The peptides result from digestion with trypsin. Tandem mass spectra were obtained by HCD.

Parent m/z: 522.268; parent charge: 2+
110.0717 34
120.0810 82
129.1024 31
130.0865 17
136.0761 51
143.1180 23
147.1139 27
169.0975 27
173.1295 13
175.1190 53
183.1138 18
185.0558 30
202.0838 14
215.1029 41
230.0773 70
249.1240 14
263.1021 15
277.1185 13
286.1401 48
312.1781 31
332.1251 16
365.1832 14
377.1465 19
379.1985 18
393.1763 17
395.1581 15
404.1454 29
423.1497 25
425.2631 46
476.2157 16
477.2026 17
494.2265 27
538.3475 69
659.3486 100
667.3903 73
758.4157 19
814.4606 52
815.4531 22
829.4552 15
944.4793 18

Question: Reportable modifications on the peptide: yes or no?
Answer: None to report.

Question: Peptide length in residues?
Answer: It has 8 residues.

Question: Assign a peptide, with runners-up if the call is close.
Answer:
  DNFEILHR (0.99)

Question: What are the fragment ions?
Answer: imm. F (120.0810) | y5 (667.3903) | b2 (230.0773) | y4 (538.3475) | y1 (175.1190) | y6 (814.4606) | y3 (425.2631) | imm. H (110.0717) | y2 (312.1781) | b3 (377.1465) | int(FE-CO) (249.1240) | a2 (202.0838) | int(FE) (277.1185)

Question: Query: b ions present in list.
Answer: b2 and b3.